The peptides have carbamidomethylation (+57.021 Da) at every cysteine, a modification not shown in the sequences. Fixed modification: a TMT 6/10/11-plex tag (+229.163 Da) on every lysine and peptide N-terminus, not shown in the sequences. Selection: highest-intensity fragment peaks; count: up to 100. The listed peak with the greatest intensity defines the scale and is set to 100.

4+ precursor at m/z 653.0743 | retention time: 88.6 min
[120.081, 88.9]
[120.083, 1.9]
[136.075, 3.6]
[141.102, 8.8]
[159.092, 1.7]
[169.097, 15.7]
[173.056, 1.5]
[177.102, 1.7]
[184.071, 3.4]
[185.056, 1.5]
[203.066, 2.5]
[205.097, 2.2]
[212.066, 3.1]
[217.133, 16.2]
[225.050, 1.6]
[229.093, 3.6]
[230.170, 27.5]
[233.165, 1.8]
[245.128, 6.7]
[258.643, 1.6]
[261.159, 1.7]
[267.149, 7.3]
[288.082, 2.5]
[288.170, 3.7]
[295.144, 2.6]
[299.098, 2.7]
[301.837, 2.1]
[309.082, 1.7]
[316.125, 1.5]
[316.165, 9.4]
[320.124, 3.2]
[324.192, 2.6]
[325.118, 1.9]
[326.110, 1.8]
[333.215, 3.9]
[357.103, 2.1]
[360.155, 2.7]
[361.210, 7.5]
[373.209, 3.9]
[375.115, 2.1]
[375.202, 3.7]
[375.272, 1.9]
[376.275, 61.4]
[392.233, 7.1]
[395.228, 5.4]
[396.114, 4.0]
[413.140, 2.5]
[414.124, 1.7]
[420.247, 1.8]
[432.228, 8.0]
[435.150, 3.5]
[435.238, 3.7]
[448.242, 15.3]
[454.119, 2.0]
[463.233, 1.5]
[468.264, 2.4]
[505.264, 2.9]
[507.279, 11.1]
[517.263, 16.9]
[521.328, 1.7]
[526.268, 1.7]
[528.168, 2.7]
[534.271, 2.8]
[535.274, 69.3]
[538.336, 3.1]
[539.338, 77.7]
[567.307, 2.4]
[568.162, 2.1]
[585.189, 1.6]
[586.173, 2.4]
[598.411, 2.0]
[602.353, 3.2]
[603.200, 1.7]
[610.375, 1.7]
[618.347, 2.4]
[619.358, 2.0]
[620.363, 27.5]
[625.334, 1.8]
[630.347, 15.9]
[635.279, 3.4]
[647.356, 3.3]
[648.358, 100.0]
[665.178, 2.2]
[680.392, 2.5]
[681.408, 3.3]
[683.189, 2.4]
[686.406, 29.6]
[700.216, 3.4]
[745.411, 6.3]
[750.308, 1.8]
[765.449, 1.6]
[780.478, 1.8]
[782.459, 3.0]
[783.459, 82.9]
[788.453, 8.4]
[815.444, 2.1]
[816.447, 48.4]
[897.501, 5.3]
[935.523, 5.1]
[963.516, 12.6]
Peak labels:
376.275,y1
539.338,y2
686.406,y3
783.459,y4
392.233,y4^2+
897.501,y5
361.210,b1
448.242,b2
535.274,b3
648.358,b4
745.411,b5
816.447,b6
963.516,b7
521.328,y2-H2O
765.449,y4-H2O
517.263,b3-H2O
630.347,b4-H2O
333.215,a1
420.247,a2
507.279,a3
620.363,a4
788.453,a6
935.523,a7
141.102,internal-PA-CO
169.097,internal-PA
173.056,internal-GD
177.102,internal-FG-CO
185.056,internal-DS-H2O
203.066,internal-DS
205.097,internal-FG
217.133,internal-PF-CO
229.093,internal-NN
245.128,internal-PF
267.149,internal-FF-CO
288.082,internal-GDD
295.144,internal-FF
316.125,internal-SNN
316.165,internal-PAF
320.124,internal-FGD
375.115,internal-GDDS
435.150,internal-FGDD
463.233,internal-PAFF
635.279,internal-PAFFGD
120.081,imm F
136.075,imm Y
230.170,whole tag
Match: MSSIPAFFGDDSNNNPFYK
Confidence: 99%
Also possible: none in contention
PTMs: only the fixed ones; Molecular formula: C113[13C]8H175N25[15N]2O35S; Monoisotopic mass: 2608.2674 Da; Mass error: +0.3 ppm; Share of listed intensity explained: 86%; Protein match: Hemocyanin type 1 (A0A7R6RYX0); Protein positions: 3026-3044; Stretches of unproven order: F8-N14

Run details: The biological material was derived from Haliotis discus hannai. Experimental condition: run type: fraction series; material: cerebral ganglion; time of day: 00:00 (group D) and 12:00 (group L) mixed in TMT set. The proteins underwent trypsin digestion. MS/MS on LTQ FT, fragmentation by HCD.